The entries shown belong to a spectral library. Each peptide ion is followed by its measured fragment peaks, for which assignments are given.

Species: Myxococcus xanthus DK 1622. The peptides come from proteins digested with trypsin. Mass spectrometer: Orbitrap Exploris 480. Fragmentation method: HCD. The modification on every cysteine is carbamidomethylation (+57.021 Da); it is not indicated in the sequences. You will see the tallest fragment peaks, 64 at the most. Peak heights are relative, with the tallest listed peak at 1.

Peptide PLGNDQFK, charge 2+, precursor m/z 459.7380
* 268.166;0.027 "b3"
* 276.171;0.016 "y2-H2O"
* 287.099;0.028 "internal GND"
* 294.182;0.099 "y2"
* 304.125;0.025
* 358.137;0.010 "internal NDQ"
* 380.120;0.014
* 382.214;0.022 "b4"
* 398.129;0.017
* 400.183;0.018 "internal LGND"
* 404.230;0.037 "y3-H2O"
* 405.214;0.060 "y3-NH3"
* 411.212;0.018 "y7^2+"
* 415.158;0.041 "internal GNDQ"
* 422.241;0.065 "y3"
* 437.228;0.012
* 451.231;0.023
* 497.236;0.058 "b5"
* 500.176;0.011
* 511.217;0.013
* 514.262;0.027
* 517.207;0.012
* 528.153;0.013
* 528.261;0.011
* 534.230;0.012
* 537.267;0.041 "y4"
* 545.200;0.021
* 562.226;0.034
* 603.354;0.020
* 608.272;0.024 "b6-NH3"
* 625.294;0.027 "b6"
* 651.312;0.052 "y5"
* 658.280;0.014
* 673.299;0.012
* 675.305;0.014
* 690.316;0.011 "y6-H2O"
* 691.307;0.039 "y6-NH3"
* 708.333;1.000 "y6"
* 744.371;0.011
* 803.407;0.014 "y7-H2O"
* 804.393;0.027 "y7-NH3"
* 821.417;0.688 "y7"
* 831.400;0.015
Match confidence: confident

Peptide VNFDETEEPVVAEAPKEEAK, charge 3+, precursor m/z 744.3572
* 259.093;0.087 "internal EE"
* 262.119;0.155 "internal NF"
* 263.102;0.186 "internal FD"
* 296.197;0.100 "internal PVV"
* 299.172;0.074
* 316.166;0.154
* 349.151;0.843
* 360.139;0.138 "internal ETE"
* 361.191;0.154 "b3"
* 377.147;0.110 "internal NFD"
* 392.145;0.129 "internal FDE"
* 434.240;0.167
* 457.159;0.089
* 459.189;0.172 "b4-NH3"
* 462.235;0.291
* 475.176;0.093
* 476.217;0.113 "b4"
* 489.175;0.077
* 514.299;0.946
* 528.246;0.110
* 536.286;0.160 "y10^2+"
* 545.272;0.265
* 555.279;0.078 "internal PKEEA"
* 556.271;0.106
* 563.283;0.301
* 586.207;0.078
* 604.212;0.135
* 629.326;0.103
* 634.348;0.909 "y12^2+"
* 667.317;0.087
* 683.422;0.145
* 689.868;0.200 "y13-H2O^2+"
* 698.870;0.266 "y13^2+"
* 701.384;0.439 "y6"
* 708.334;0.086
* 726.340;0.310
* 738.691;0.099 "precursor-NH3^3+"
* 751.280;0.112
* 754.385;0.108 "y14-H2O^2+"
* 763.391;0.319 "y14^2+"
* 772.421;0.290 "y7"
* 813.914;0.527 "y15^2+"
* 817.874;0.079
* 853.390;0.083
* 869.435;0.164
* 878.437;0.331
* 888.901;0.236
* 898.970;0.118
* 901.458;0.317 "y8"
* 926.944;0.130 "y17-H2O^2+"
* 935.950;0.641 "y17^2+"
* 938.436;0.171
* 964.400;0.090
* 972.499;0.746 "y9"
* 976.462;0.090
* 983.019;0.088
* 1009.483;0.504 "y18^2+"
* 1066.511;0.110 "y19^2+"
* 1066.999;0.094
* 1071.567;0.415 "y10"
* 1132.543;0.093
* 1170.644;0.097 "y11"
* 1267.690;1.000 "y12"
* 1396.730;0.132 "y13"
Match confidence: probable

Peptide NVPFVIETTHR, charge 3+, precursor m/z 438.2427
* 253.093;0.032
* 253.658;0.042
* 261.160;0.024
* 277.140;0.086
* 289.141;0.045
* 297.122;0.032
* 312.180;0.026 "y2"
* 316.662;0.056
* 317.652;0.063
* 330.660;0.124
* 339.142;0.074
* 339.664;0.210
* 344.197;0.122
* 357.699;0.103
* 366.706;0.175
* 367.137;0.106
* 367.205;0.213 "y9^3+"
* 376.199;0.052
* 378.705;0.047 "y6^2+"
* 393.225;1.000
* 404.187;0.059
* 413.225;0.039 "y3"
* 423.162;0.029
* 445.728;0.041
* 450.173;0.031
* 452.224;0.125
* 464.188;0.032
* 468.187;0.043
* 480.220;0.201
* 496.799;0.026
* 498.794;0.026
* 501.774;0.040 "y8^2+"
* 506.309;0.685
* 514.271;0.071 "y4"
* 517.279;0.024
* 529.348;0.041
* 535.266;0.024
* 537.241;0.093
* 538.255;0.026
* 548.327;0.048
* 550.301;0.181 "y9^2+"
* 553.275;0.073
* 563.257;0.196
* 581.151;0.027
* 581.268;0.599
* 591.328;0.035 "y10-NH3^2+"
* 591.842;0.151
* 617.340;0.233
* 635.353;0.249
* 642.433;0.032
* 643.316;0.165 "y5"
* 665.293;0.040
* 673.438;0.029
* 696.384;0.024
* 732.405;0.120
* 744.471;0.024
* 756.399;0.271 "y6"
* 763.344;0.037
* 779.370;0.037
* 789.359;0.056
* 807.361;0.366
* 855.466;0.205 "y7"
* 920.452;0.035
* 1002.537;0.081 "y8"
Match confidence: probable

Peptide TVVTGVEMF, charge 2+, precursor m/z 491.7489
* 255.171;0.112
* 258.146;0.462 "internal VTG"
* 261.092;0.134 "internal EM"
* 286.141;0.272 "internal GVE"
* 297.127;1.000 "y2"
* 300.194;0.290 "b3"
* 329.220;0.261
* 341.183;0.358
* 357.216;0.319 "internal VVTG"
* 359.194;0.359
* 369.181;0.292
* 383.228;0.141 "b4-H2O"
* 387.189;0.710 "internal TGVE"
* 401.241;0.259 "b4"
* 422.241;0.133
* 435.717;0.197
* 440.252;0.706 "b5-H2O"
* 441.247;0.238
* 458.265;0.767 "b5"
* 468.249;0.243
* 470.237;0.196
* 474.250;0.189
* 486.257;0.461
* 502.013;0.134
* 518.228;0.275
* 524.268;0.122
* 529.336;0.173 "a6"
* 539.319;0.641 "b6-H2O"
* 551.287;0.133
* 557.327;0.563 "b6"
* 569.287;0.560
* 586.335;0.133
* 587.309;0.232
* 658.376;0.238 "a7"
* 668.361;0.668 "b7-H2O"
* 686.375;0.485 "b7"
* 700.334;0.217
Match confidence: confident